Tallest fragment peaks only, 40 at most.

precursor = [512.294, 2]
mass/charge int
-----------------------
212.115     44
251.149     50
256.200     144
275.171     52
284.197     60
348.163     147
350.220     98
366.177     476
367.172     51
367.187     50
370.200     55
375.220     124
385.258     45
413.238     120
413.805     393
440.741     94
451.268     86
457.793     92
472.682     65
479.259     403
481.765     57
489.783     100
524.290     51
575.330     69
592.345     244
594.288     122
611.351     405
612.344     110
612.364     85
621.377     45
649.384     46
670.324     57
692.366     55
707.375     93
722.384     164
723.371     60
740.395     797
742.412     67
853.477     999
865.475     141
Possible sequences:
#1 (cam)-ILEVHIDK [moderate, 80%]
Annotation:
- 375.220: y3
- 611.351: y5
- 740.395: y6
- 853.477: y7
- 284.197: b2
- 413.238: b3
- 722.384: y6-H2O
- 723.371: y6-NH3
- 256.200: a2
- 251.149: int(HI)
- 350.220: int(VHI)
- 366.177: int(EVH)
- 479.259: int(LEVH)

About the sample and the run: Origin (species): Homo sapiens. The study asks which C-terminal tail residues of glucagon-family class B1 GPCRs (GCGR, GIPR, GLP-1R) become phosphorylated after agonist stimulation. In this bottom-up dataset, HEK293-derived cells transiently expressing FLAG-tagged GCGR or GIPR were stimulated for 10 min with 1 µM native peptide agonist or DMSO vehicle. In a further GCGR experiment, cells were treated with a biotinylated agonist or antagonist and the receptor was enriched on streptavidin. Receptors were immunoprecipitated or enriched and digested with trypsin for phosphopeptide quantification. The sample: strain: FreeStyle 293-F; material: cells; treatment: vehicle (DMSO); time: 10 min. Proteolytic enzyme: trypsin.